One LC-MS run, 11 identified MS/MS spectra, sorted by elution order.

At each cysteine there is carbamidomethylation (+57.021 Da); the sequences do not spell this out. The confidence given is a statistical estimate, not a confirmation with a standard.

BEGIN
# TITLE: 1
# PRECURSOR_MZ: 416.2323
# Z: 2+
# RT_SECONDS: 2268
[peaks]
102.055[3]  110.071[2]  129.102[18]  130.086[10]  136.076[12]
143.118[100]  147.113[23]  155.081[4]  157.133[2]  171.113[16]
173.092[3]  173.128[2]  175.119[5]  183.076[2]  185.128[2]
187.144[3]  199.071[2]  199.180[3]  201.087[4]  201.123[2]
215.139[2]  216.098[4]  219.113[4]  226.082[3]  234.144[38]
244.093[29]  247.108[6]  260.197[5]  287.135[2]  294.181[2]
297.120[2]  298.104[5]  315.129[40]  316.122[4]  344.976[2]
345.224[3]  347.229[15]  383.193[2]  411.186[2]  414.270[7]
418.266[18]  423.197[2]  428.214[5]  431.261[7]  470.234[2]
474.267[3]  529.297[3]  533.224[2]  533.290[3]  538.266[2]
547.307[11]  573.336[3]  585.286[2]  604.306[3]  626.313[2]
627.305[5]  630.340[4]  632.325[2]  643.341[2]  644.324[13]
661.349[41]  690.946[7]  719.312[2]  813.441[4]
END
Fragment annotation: 102.06 = imm E, 129.10 = y1-H2O, 130.09 = y1-NH3, 143.12 = a2, 147.11 = y1, 157.13 = int(AI-CO), 171.11 = b2, 173.09 = int(EA-CO), 183.08 = int(EA-H2O), 185.13 = int(AI), 201.09 = int(EA), 201.12 = y4-NH3^2, 216.10 = int(NE-CO), 226.08 = int(NE-H2O), 234.14 = y2, 244.09 = int(NE), 297.12 = int(NEA-H2O), 315.13 = int(NEA), 347.23 = y3, 418.27 = y4, 428.21 = int(LNEA), 529.30 = y5-H2O, 547.31 = y5, 643.34 = y6-H2O, 644.32 = y6-NH3, 661.35 = y6
Likeliest peptide: GLNEAISK 99%
Mass error: +0.3 ppm; Matched intensity: 75%; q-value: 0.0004; Order not fixed by the main ion series: G1-L2

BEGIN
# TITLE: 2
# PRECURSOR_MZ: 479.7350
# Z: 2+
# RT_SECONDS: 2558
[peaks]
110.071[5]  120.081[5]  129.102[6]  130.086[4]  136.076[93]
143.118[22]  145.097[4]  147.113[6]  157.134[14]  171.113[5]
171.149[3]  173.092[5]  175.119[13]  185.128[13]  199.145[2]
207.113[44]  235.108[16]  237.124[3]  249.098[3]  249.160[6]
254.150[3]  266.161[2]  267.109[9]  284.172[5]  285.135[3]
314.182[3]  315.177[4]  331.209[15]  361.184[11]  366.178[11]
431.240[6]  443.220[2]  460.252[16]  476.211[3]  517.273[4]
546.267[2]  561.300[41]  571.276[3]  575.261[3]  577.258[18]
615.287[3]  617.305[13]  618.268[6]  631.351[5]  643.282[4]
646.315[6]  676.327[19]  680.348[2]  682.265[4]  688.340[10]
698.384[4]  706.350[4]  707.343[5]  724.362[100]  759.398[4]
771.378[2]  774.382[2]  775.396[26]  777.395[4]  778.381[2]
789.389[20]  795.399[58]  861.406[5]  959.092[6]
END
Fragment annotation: 136.08 = imm Y, 175.12 = y1, 207.11 = a2, 235.11 = b2, 314.18 = y3-NH3, 331.21 = y3, 443.22 = y4-NH3, 460.25 = y4, 561.30 = y5, 706.35 = y6-H2O, 707.34 = y6-NH3, 724.36 = y6, 777.40 = y7-H2O, 795.40 = y7
Likeliest peptide: YAYTEGVR 99%
Mass error: -0.2 ppm; Matched intensity: 55%; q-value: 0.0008; Order not fixed by the main ion series: G6-V7

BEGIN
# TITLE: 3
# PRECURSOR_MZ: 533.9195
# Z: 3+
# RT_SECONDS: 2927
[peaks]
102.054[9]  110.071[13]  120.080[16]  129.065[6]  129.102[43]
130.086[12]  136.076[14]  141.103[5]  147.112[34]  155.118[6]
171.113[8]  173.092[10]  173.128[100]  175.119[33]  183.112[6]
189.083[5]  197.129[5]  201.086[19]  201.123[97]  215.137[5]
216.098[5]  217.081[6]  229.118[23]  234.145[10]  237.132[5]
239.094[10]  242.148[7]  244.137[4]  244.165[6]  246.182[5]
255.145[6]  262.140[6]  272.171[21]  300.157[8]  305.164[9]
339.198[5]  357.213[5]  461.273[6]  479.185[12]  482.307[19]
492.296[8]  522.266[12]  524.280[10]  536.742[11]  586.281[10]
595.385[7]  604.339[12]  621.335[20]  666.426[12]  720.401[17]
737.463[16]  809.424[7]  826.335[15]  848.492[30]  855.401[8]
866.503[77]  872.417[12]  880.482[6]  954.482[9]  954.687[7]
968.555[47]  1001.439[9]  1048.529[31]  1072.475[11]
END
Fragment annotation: 102.05 = imm E, 110.07 = imm H, 129.10 = y1-H2O, 130.09 = y1-NH3, 147.11 = y1, 201.12 = a2, 229.12 = b2, 234.15 = y2, 300.16 = b3, 461.27 = y4, 536.74 = y9^2, 586.28 = y10^2, 872.42 = y7, 1001.44 = y8, 1072.48 = y9
Likeliest peptide: DLAEVAECNHQVSK 99%
Mass error: +0.5 ppm; Matched intensity: 30%; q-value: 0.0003; Order not fixed by the main ion series: D1-L2, C8-H10, Q11-V12
Likely co-fragmented peptide: TVEAAIHVVK (2+, m/z 533.82): 246.18 = y2, 482.31 = y4, 666.43 = y6, 737.46 = y7, 866.50 = y8

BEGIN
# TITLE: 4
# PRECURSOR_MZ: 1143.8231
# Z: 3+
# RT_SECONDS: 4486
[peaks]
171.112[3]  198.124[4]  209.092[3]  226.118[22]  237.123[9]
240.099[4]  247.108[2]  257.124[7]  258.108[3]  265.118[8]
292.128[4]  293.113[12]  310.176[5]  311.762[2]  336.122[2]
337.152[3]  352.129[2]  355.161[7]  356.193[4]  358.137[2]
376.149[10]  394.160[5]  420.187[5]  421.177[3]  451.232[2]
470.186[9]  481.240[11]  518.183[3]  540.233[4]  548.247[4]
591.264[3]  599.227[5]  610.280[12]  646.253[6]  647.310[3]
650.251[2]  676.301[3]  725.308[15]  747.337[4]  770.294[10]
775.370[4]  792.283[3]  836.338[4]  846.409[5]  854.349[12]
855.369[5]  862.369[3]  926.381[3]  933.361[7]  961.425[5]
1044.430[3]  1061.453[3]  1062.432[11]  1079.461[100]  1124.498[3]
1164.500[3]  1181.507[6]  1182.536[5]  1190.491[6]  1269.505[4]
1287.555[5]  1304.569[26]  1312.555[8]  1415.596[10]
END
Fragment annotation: 171.11 = b2, 198.12 = int(QP-CO), 226.12 = int(QP), 237.12 = int(TY-CO), 240.10 = int(EQ-H2O), 247.11 = int(TY-H2O), 257.12 = int(QQ), 258.11 = int(EQ), 265.12 = int(TY), 292.13 = int(QY), 293.11 = int(YE), 310.18 = y2, 337.15 = int(EQP-H2O), 352.13 = int(YGM), 355.16 = int(EQP), 356.19 = b4, 376.15 = int(YET-H2O), 394.16 = int(YET), 420.19 = int(QYQ), 470.19 = int(PQED), 481.24 = y4, 540.23 = y9^2, 548.25 = int(QYQQ), 599.23 = int(PQEDE), 610.28 = y5, 647.31 = b6, 725.31 = y6, 775.37 = b7, 836.34 = y7-H2O, 846.41 = b8, 854.35 = y7, 961.43 = b9, 1061.45 = y9-H2O, 1062.43 = y9-NH3, 1079.46 = y9, 1124.50 = b10, 1164.50 = b11-NH3, 1181.51 = b11, 1190.49 = y10-NH3, 1287.56 = y11-NH3, 1304.57 = y11, 1312.56 = b12, 1415.60 = y12-NH3
Likeliest peptide: VAGQYQQADYGMYETYEQPQPQEDEGNYK 99%
Mass error: +1.7 ppm; Matched intensity: 84%; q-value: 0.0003; Order not fixed by the main ion series: V1-A2, G3-Q4, Y5-Q6, Y13-Q18, P19-Q20, P21-Q22, G26-N27, Y28-K29

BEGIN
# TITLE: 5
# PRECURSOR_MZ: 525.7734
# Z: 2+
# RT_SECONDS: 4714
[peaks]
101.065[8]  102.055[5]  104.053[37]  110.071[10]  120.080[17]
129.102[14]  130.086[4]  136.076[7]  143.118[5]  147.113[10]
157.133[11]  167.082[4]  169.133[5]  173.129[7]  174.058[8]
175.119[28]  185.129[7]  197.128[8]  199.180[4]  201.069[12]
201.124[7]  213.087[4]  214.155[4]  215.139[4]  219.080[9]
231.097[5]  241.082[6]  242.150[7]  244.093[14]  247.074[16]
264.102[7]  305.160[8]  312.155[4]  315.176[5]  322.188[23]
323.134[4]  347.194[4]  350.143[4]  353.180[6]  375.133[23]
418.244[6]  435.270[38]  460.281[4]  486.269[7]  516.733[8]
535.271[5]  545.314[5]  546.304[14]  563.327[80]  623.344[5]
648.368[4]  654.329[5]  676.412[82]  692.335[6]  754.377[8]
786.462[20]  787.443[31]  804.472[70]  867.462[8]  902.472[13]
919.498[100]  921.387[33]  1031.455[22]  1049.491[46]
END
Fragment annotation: 104.05 = imm M, 120.08 = imm F, 175.12 = y1, 214.16 = int(QL-CO), 219.08 = a2, 242.15 = int(QL), 244.09 = int(DQ), 247.07 = b2, 305.16 = y2-NH3, 322.19 = y2, 375.13 = b3, 418.24 = y3-NH3, 435.27 = y3, 546.30 = y4-NH3, 563.33 = y4, 676.41 = y5, 787.44 = y6-NH3, 804.47 = y6, 902.47 = y7-NH3, 919.50 = y7
Likeliest peptide: MDQLQLFR 99%
Mass error: -0.5 ppm; Matched intensity: 62%; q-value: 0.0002; Order not fixed by the main ion series: none

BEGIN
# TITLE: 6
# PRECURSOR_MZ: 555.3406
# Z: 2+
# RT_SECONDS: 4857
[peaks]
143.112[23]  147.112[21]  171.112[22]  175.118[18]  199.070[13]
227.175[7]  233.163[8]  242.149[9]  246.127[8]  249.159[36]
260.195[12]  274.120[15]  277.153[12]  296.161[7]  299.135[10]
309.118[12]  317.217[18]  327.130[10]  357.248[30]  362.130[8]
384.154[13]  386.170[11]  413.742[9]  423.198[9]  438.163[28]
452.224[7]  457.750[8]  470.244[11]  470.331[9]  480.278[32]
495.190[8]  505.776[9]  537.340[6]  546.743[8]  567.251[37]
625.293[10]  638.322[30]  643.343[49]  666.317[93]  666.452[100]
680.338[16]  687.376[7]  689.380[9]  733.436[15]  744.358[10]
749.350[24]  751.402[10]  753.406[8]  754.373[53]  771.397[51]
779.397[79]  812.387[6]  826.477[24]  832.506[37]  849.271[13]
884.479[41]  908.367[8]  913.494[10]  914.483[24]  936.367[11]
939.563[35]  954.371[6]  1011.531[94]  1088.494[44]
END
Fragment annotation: 147.11 = y1, 171.11 = b2, 260.20 = y2, 357.25 = y3, 413.74 = y7^2, 470.33 = y4, 666.45 = y6, 826.48 = y7, 939.56 = y8
Likeliest peptide: AVLCPVLPIK 99%
Mass error: -1.1 ppm; Matched intensity: 18%; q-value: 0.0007; Order not fixed by the main ion series: A1-V2, P5-V6

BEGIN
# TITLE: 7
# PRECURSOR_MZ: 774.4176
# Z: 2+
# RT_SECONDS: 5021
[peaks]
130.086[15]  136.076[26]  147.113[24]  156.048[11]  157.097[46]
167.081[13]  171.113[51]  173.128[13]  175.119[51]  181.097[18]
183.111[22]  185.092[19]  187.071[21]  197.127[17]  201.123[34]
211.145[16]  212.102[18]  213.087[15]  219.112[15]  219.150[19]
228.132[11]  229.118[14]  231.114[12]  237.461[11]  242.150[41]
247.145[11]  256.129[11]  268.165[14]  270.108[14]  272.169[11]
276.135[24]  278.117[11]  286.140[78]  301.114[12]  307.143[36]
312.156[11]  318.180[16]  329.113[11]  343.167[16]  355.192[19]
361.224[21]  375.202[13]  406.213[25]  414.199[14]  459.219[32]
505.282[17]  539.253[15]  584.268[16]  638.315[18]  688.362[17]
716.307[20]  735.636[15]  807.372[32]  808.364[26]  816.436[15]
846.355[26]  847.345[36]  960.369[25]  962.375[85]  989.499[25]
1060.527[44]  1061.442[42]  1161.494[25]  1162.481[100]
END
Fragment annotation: 130.09 = y1-NH3, 147.11 = y1, 171.11 = b2, 242.15 = b3, 307.14 = y2, 406.21 = y3, 505.28 = y4, 989.50 = y9
Likeliest peptide: IGAFVAADNLAVVCK 99%
Mass error: +1.9 ppm; Matched intensity: 15%; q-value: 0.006; Order not fixed by the main ion series: I1-G2, F4-A6, A7-A11

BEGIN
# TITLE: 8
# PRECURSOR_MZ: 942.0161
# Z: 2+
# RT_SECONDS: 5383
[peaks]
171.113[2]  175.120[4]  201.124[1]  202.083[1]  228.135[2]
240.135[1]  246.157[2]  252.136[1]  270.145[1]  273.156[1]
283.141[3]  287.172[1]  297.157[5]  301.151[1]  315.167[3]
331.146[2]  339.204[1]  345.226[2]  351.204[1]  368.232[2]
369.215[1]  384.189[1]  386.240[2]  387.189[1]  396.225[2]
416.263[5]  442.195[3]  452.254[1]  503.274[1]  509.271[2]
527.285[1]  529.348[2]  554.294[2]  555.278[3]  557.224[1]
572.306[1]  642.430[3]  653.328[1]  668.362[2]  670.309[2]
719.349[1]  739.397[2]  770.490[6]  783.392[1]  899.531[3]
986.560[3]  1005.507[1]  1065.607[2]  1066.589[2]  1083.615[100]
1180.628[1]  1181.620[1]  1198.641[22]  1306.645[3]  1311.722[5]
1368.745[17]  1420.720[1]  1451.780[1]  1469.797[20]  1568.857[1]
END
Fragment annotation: 171.11 = b2, 175.12 = y1, 201.12 = int(VT), 202.08 = int(GGS), 228.14 = b3, 246.16 = y2, 287.17 = a4, 297.16 = b4-H2O, 301.15 = int(GGSV), 315.17 = b4, 345.23 = y3, 387.19 = int(TGID), 396.23 = b5-H2O, 416.26 = y4, 442.20 = int(PSEQ), 529.35 = y5, 554.29 = b7-H2O, 555.28 = int(PSEQL), 572.31 = b7, 642.43 = y6, 668.36 = int(PSEQLI), 770.49 = y7, 899.53 = y8, 986.56 = y9, 1065.61 = y10-H2O, 1066.59 = y10-NH3, 1083.62 = y10, 1180.63 = y11-H2O, 1181.62 = y11-NH3, 1198.64 = y11, 1311.72 = y12, 1368.75 = y13, 1451.78 = y14-H2O, 1469.80 = y14, 1568.86 = y15
Likeliest peptide: LGGSVTGIDPSEQLIAVAR 99%
Mass error: +0.9 ppm; Matched intensity: 86%; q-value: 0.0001; Order not fixed by the main ion series: L1-G2
Likely co-fragmented peptide: AVCMLSNTTAISEAWAR (2+, m/z 940.95): 331.15 = b3, 503.27 = y4, 719.35 = y6, 1306.65 = y12

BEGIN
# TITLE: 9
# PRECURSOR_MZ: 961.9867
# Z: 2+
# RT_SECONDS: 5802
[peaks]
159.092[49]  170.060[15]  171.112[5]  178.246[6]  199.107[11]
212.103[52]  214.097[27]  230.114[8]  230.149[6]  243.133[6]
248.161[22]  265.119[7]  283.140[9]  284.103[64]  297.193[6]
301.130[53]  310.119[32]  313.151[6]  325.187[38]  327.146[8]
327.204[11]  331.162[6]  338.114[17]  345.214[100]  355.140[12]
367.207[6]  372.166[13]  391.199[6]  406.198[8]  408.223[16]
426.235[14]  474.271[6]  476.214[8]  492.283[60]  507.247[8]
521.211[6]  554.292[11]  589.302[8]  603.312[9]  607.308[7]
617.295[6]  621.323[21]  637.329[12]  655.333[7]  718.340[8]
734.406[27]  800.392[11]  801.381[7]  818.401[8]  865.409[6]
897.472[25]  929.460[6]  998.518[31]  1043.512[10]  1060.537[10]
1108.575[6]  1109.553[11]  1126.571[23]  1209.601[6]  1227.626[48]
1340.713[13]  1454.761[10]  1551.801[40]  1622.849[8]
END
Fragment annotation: 159.09 = imm W, 171.11 = int(PT-CO), 199.11 = int(PT), 212.10 = int(PN), 230.11 = int(TQ), 230.15 = y2-H2O, 243.13 = int(LE), 248.16 = y2, 265.12 = int(TY), 283.14 = int(NAP), 284.10 = b2-NH3, 301.13 = b2, 313.15 = int(TQT-H2O), 325.19 = int(PNL), 327.20 = y3-H2O, 331.16 = int(TQT), 345.21 = y3, 355.14 = b3-NH3, 372.17 = b3, 406.20 = int(YLE), 426.24 = int(PNLT), 474.27 = y4-H2O, 492.28 = y4, 507.25 = int(TYLE), 554.29 = int(PNLTQ), 603.31 = y5-H2O, 621.32 = y5, 734.41 = y6, 897.47 = y7, 998.52 = y8, 1108.58 = y9-H2O, 1109.55 = y9-NH3, 1126.57 = y9, 1209.60 = y10-H2O, 1227.63 = y10, 1340.71 = y11, 1454.76 = y12, 1551.80 = y13, 1622.85 = y14
Likeliest peptide: WNAPNLTQTYLEFPTK 99%
Mass error: +0.7 ppm; Matched intensity: 77%; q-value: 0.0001; Order not fixed by the main ion series: W1-N2, T15-K16

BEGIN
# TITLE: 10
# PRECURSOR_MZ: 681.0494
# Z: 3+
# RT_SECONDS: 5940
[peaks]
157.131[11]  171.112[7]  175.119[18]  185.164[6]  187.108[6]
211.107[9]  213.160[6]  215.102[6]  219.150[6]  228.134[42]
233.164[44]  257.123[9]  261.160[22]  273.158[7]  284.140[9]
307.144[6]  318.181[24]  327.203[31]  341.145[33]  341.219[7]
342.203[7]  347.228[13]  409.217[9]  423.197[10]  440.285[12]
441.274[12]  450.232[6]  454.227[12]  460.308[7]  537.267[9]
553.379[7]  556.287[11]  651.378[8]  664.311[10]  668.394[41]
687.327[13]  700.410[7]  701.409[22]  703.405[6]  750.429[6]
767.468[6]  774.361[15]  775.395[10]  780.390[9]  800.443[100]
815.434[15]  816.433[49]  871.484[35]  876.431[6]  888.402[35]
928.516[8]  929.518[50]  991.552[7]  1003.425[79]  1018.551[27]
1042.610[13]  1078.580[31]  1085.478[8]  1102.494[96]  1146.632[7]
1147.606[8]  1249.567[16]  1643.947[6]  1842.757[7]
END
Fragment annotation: 211.11 = b2-NH3, 228.13 = b2, 327.20 = b3, 341.15 = int(PNE), 341.22 = int(QVI), 342.20 = int(ILD), 347.23 = y3, 440.29 = b4, 454.23 = int(PNEI), 460.31 = y4, 553.38 = b5, 651.38 = b6-NH3, 668.39 = b6, 703.41 = y6, 750.43 = b7-NH3, 767.47 = b7, 800.44 = y7, 871.48 = y8, 1018.55 = y9, 1146.63 = y10
Likeliest peptide: VQVILDVQQFAPNEITVK 99%
Mass error: +0.4 ppm; Matched intensity: 35%; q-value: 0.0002; Order not fixed by the main ion series: V1-Q2, N13-E14, T16-K18
Likely co-fragmented peptide: GLFIIDGNQILR (2+, m/z 679.89): 171.11 = b2, 175.12 = y1, 318.18 = b3, 700.41 = y6, 815.43 = y7, 928.52 = y8

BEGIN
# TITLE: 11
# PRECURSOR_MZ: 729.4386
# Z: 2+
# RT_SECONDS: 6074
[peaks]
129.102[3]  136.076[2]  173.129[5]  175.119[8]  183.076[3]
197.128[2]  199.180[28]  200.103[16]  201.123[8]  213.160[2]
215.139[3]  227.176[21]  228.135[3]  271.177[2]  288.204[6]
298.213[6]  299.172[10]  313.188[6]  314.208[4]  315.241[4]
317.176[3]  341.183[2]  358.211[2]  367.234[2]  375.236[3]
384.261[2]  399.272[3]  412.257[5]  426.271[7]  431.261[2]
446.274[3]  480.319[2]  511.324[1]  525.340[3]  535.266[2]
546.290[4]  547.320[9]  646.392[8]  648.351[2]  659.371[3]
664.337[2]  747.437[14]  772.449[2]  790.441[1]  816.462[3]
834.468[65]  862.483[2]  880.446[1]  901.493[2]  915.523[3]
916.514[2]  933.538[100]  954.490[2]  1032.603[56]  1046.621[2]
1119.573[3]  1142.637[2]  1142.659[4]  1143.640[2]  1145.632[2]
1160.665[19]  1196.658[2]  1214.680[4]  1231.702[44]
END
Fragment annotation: 173.13 = int(TV-CO), 175.12 = y1, 199.18 = a2, 200.10 = int(AQ), 201.12 = int(TV), 227.18 = b2, 228.14 = int(QV), 271.18 = y2-NH3, 288.20 = y2, 298.21 = b3, 299.17 = int(AQV), 313.19 = int(IAQ), 358.21 = y3-NH3, 375.24 = y3, 412.26 = int(IAQV), 426.27 = b4, 446.27 = y4, 525.34 = b5, 547.32 = y5, 646.39 = y6, 747.44 = y7, 816.46 = y8-H2O, 834.47 = y8, 915.52 = y9-H2O, 916.51 = y9-NH3, 933.54 = y9, 1032.60 = y10, 1142.66 = y11-H2O, 1143.64 = y11-NH3, 1160.67 = y11, 1214.68 = y12-NH3, 1231.70 = y12
Likeliest peptide: LIAQVVSTVTASLR 99%
Mass error: +0.9 ppm; Matched intensity: 87%; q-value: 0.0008; Order not fixed by the main ion series: none

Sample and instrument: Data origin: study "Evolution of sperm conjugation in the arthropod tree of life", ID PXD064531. Sample details: organism: Cuerna striata; material: spermatostyles (pooled from several males); extract: SDS-PAGE gel slice, in-gel tryptic digest; fraction: gel slice 3. Digestion enzyme: trypsin. Spectrometer: Orbitrap Fusion Lumos.